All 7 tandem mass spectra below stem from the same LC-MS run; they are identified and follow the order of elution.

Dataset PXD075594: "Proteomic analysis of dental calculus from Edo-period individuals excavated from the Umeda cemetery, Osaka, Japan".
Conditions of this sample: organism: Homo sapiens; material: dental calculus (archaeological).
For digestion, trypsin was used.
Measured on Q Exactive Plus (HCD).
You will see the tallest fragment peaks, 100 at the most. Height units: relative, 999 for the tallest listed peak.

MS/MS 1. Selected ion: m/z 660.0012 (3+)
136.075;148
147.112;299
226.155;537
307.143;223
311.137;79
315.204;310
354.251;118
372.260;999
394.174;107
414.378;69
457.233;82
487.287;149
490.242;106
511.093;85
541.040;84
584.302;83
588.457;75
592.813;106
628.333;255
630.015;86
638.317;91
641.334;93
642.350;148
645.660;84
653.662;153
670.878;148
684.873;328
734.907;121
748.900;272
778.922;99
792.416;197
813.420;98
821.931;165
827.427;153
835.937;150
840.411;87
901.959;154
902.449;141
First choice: AGNQRRTETVAAIQSSC(cam)K isolated at M+1
ID confidence: strong
Also possible: n/a
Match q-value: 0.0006; Precursor neutral mass: 1976.982 Da (M+1 peak); Residues the ladder does not order: A1-E8, T9-A11
Matched peaks: 147.112 -> y1; 307.143 -> y2; 394.174 -> y3; 457.233 -> b8++; 592.813 -> b11++; 628.333 -> b12++; 684.873 -> b13++; 748.900 -> b14++; 792.416 -> b15++; 835.937 -> b16++; 584.302 -> b11-NH3++; 827.427 -> b16-NH3++; 653.662 -> precursor-H2O+++

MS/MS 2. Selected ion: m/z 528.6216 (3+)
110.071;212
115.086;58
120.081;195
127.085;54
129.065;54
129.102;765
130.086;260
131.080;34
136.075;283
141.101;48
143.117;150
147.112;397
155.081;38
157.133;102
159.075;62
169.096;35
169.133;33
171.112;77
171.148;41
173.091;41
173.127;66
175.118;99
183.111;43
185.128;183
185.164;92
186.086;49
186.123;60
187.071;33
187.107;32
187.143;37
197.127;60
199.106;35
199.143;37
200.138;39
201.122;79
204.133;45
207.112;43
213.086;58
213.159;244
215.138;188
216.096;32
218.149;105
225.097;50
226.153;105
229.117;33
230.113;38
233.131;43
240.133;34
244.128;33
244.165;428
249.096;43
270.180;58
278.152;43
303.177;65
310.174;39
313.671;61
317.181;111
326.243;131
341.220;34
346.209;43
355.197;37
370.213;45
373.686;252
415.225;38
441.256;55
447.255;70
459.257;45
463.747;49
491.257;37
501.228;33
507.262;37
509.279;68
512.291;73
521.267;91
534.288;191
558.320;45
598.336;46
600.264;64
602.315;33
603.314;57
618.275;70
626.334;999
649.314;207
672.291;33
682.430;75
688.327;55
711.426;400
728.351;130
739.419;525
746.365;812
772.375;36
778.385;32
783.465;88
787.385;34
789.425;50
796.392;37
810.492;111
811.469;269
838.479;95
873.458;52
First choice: ARAAAANIVPN(deam)STGAAK
ID confidence: strong
Also possible: n/a
Precursor neutral mass: 1582.843 Da; Residues the ladder does not order: A1-A5, G14-A15
Matched peaks: 147.112 -> y1; 218.149 -> y2; 346.209 -> y4; 447.255 -> y5; 534.288 -> y6; 649.314 -> y7; 746.365 -> y8; 373.686 -> y8++; 441.256 -> b5; 512.291 -> b6; 626.334 -> b7; 313.671 -> b7++; 739.419 -> b8; 838.479 -> b9; 129.102 -> y1-H2O; 130.086 -> y1-NH3; 200.138 -> y2-H2O; 201.122 -> y2-NH3; 728.351 -> y8-H2O; 598.336 -> a7; 711.426 -> a8; 810.492 -> a9; 230.113 -> TGA internal

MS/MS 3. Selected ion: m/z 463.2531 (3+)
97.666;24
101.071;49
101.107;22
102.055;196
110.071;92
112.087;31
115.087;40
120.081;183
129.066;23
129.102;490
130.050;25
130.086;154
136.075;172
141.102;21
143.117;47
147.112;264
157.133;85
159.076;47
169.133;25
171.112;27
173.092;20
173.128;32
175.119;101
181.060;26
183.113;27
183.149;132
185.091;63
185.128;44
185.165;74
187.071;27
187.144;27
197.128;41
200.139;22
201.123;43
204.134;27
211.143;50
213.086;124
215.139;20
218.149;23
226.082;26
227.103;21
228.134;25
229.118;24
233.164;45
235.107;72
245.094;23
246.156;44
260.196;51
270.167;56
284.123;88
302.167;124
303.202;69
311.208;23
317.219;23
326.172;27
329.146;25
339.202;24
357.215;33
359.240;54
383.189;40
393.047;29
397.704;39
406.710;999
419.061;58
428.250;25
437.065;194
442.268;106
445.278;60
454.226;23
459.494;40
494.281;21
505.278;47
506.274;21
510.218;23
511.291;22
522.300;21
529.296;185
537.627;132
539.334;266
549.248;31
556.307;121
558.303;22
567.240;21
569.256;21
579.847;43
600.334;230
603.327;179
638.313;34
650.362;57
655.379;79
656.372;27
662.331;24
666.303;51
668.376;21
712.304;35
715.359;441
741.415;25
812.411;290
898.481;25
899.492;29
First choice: KVEAQVEPM(ox)IAR isolated at M+1
ID confidence: strong
Also possible: n/a
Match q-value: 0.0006; Precursor neutral mass: 1386.737 Da (M+1 peak); Residues the ladder does not order: K1-E3
Matched peaks: 175.119 -> y1; 246.156 -> y2; 359.240 -> y3; 506.274 -> y4; 603.327 -> y5; 302.167 -> y5++; 357.215 -> b3; 428.250 -> b4; 556.307 -> b5; 655.379 -> b6; 270.167 -> y5-CH4SO++; 668.376 -> y6-CH4SO; 211.143 -> b2-NH3; 339.202 -> b3-H2O; 101.107 -> a1; 101.071 -> imm. Q; 102.055 -> imm. E; 112.087 -> imm. R-NH3

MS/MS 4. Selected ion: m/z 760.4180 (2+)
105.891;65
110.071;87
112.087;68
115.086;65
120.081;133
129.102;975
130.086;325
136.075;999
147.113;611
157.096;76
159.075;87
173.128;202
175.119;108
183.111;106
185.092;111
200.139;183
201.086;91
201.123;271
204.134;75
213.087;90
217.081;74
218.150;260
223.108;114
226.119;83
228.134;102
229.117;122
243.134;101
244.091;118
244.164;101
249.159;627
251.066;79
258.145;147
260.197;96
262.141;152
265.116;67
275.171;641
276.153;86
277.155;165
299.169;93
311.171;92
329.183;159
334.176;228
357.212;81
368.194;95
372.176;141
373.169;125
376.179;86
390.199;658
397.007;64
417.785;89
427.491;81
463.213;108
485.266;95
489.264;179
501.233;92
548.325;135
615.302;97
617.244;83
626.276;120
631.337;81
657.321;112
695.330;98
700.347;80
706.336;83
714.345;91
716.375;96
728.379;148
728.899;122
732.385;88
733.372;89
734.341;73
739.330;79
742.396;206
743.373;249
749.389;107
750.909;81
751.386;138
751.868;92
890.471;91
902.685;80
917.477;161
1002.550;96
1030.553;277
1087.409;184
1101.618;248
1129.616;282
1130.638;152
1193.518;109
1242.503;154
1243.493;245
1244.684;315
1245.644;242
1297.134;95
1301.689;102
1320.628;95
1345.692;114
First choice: VATRYGTPALVDGAK isolated at M+1
ID confidence: very strong
Also possible: n/a
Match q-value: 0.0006; Precursor neutral mass: 1518.821 Da (M+1 peak); Residues the ladder does not order: V1-T7, P8-A9
Matched peaks: 147.113 -> y1; 218.150 -> y2; 275.171 -> y3; 390.199 -> y4; 489.264 -> y5; 749.389 -> b7; 917.477 -> b9; 1030.553 -> b10; 1129.616 -> b11; 1244.684 -> b12; 1301.689 -> b13; 129.102 -> y1-H2O; 130.086 -> y1-NH3; 200.139 -> y2-H2O; 201.123 -> y2-NH3; 258.145 -> y3-NH3; 373.169 -> y4-NH3; 244.164 -> a3; 750.909 -> precursor-H2O++; 244.091 -> DGA internal; 112.087 -> imm. R-NH3; 136.075 -> imm. Y

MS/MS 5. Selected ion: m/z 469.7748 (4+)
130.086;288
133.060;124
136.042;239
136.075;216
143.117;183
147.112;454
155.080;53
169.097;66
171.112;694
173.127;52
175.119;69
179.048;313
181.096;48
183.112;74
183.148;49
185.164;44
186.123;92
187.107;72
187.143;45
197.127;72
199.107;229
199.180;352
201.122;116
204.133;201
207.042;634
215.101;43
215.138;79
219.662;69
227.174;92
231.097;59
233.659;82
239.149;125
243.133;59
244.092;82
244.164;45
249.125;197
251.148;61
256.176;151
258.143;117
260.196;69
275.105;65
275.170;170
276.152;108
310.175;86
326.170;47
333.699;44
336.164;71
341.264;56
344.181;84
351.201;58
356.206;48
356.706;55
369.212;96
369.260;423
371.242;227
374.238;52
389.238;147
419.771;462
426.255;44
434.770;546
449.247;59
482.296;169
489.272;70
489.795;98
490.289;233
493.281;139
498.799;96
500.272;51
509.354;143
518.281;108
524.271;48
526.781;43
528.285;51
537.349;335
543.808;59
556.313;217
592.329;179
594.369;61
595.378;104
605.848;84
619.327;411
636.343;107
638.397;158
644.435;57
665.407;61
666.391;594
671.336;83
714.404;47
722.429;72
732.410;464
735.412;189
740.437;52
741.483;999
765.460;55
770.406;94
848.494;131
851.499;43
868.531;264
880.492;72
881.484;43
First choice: VRIPAEVN(deam)QPGRIAVAGK
ID confidence: strong
Also possible: n/a
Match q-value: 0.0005; Precursor neutral mass: 1875.070 Da; Residues the ladder does not order: V1-R2, P10-A14
Matched peaks: 147.112 -> y1; 204.133 -> y2; 275.170 -> y3; 374.238 -> y4; 868.531 -> y9; 434.770 -> y9++; 498.799 -> y10++; 556.313 -> y11++; 605.848 -> y12++; 256.176 -> b2; 369.260 -> b3; 233.659 -> b4++; 537.349 -> b5; 666.391 -> b6; 333.699 -> b6++; 765.460 -> b7; 880.492 -> b8; 130.086 -> y1-NH3; 186.123 -> y2-H2O; 187.107 -> y2-NH3; 258.143 -> y3-NH3; 851.499 -> y9-NH3; 426.255 -> y9-NH3++; 490.289 -> y10-NH3++; 239.149 -> b2-NH3; 341.264 -> a3; 509.354 -> a5; 638.397 -> a6; 594.369 -> PGRIAV internal

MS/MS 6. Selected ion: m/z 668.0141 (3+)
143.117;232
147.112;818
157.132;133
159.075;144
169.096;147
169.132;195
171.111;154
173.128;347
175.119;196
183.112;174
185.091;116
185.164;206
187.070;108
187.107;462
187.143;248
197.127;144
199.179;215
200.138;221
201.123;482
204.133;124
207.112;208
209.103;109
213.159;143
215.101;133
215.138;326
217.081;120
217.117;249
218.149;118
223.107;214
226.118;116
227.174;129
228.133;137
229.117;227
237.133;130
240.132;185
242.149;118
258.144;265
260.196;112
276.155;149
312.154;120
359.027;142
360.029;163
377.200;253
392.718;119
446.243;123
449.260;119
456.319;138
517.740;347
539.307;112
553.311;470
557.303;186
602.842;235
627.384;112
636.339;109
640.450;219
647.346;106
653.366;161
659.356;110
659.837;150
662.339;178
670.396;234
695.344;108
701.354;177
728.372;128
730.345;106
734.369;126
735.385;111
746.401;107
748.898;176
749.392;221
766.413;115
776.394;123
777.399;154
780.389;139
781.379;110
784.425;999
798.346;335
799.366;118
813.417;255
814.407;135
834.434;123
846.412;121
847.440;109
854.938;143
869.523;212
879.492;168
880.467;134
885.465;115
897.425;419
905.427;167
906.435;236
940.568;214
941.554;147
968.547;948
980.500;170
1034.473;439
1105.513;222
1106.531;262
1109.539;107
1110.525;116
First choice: Q(deam)RGITINIAHVEYETEK
ID confidence: strong
Also possible: n/a
Precursor neutral mass: 2001.020 Da; Residues the ladder does not order: Q1-T5, E12-Y13
Matched peaks: 147.112 -> y1; 276.155 -> y2; 377.200 -> y3; 798.346 -> y6; 897.425 -> y7; 1034.473 -> y8; 517.740 -> y8++; 1105.513 -> y9; 557.303 -> b5; 670.396 -> b6; 784.425 -> b7; 392.718 -> b7++; 449.260 -> b8++; 968.547 -> b9; 553.311 -> b10++; 602.842 -> b11++; 748.898 -> b13++; 813.417 -> b14++; 258.144 -> y2-H2O; 653.366 -> b6-NH3; 766.413 -> b7-H2O; 879.492 -> b8-H2O; 854.938 -> b15-H2O++; 662.339 -> precursor-NH3+++

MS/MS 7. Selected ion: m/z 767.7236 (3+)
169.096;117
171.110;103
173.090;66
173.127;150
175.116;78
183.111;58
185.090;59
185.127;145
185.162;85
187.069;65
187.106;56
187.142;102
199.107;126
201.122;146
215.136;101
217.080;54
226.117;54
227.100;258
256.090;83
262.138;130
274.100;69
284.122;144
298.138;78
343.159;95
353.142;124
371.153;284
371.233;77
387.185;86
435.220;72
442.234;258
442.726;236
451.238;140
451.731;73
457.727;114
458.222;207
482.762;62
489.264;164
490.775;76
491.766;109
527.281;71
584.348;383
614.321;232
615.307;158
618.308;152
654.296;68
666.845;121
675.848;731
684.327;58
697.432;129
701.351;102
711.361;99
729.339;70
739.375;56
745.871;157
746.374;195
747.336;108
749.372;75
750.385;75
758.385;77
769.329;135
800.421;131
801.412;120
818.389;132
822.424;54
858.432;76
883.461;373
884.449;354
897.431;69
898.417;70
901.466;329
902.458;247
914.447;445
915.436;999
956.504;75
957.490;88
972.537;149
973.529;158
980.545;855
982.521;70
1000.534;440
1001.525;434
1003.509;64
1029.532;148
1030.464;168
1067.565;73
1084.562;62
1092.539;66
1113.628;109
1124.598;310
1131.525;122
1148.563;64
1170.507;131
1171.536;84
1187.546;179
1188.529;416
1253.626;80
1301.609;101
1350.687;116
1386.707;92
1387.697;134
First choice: TLRQDSVTVLGTDPAQ(deam)ENLDK
ID confidence: strong
Also possible: n/a
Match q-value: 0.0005; Precursor neutral mass: 2300.149 Da; Residues the ladder does not order: T1-L2, Q4-D5, G11-T12, A15-Q16, N18-L19, D20-K21
Matched peaks: 262.138 -> y2; 489.264 -> y4; 618.308 -> y5; 818.389 -> y7; 915.436 -> y8; 458.222 -> y8++; 1030.464 -> y9; 1188.529 -> y11; 1301.609 -> y12; 215.136 -> b2; 371.233 -> b3; 614.321 -> b5; 701.351 -> b6; 800.421 -> b7; 901.466 -> b8; 451.238 -> b8++; 1000.534 -> b9; 1113.628 -> b10; 1386.707 -> b13; 729.339 -> y6-H2O; 897.431 -> y8-H2O; 898.417 -> y8-NH3; 1170.507 -> y11-H2O; 684.327 -> b6-NH3; 883.461 -> b8-H2O; 884.449 -> b8-NH3; 442.234 -> b8-H2O++; 442.726 -> b8-NH3++; 982.521 -> b9-H2O; 491.766 -> b9-H2O++; 187.142 -> a2; 972.537 -> a9; 256.090 -> GTD-H2O internal; 274.100 -> GTD internal; 284.122 -> DPA internal; 298.138 -> PAQ(deam) internal; 343.159 -> NLD internal; 371.153 -> GTDP internal; 387.185 -> LGTD internal